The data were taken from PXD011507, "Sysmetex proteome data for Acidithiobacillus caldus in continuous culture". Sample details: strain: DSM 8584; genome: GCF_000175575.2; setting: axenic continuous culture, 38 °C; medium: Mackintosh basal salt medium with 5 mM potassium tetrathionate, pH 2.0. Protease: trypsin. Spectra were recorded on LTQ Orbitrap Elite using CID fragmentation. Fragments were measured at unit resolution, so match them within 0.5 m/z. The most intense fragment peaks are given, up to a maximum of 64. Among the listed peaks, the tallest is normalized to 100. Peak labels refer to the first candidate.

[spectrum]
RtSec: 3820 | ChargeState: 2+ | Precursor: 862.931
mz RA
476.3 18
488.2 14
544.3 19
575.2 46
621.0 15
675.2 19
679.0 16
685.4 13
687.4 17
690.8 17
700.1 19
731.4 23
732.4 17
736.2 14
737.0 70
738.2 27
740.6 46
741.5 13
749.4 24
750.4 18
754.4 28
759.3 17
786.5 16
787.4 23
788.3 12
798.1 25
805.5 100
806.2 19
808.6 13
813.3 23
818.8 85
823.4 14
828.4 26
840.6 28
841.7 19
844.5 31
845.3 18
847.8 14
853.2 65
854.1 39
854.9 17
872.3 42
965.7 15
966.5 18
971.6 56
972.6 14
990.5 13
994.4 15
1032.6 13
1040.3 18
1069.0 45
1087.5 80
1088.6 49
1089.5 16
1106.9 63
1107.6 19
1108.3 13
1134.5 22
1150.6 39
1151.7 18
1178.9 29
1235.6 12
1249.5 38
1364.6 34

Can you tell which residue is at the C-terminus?
Lysine, K.

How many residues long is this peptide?
15 residues.

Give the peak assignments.
- 476.3: y4
- 754.4: y6 +YD
- 966.5: y8 +IV
- 1150.6: y10 +AL
- 805.5: y14 2+
- 575.2: b5
- 759.3: b7 +AL
- 872.3: b8 +I
- 971.6: b9 +V
- 1134.5: b10 +Y
- 1249.5: b11 +D
- 1364.6: b12 +D
- 972.6: b9 M+1
- 1151.7: y10 M+1

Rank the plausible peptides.
1. DRGMDALIVYDDLTK | 0.99

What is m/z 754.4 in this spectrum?
m/z 754.4: y6, the last 6 residues (YDDLTK), charge 1+.

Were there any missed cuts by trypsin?
The number of missed sites is 1: after R2.

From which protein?
ATP synthase subunit alpha (atpA, A0A1E7YX58), residues 252 to 266.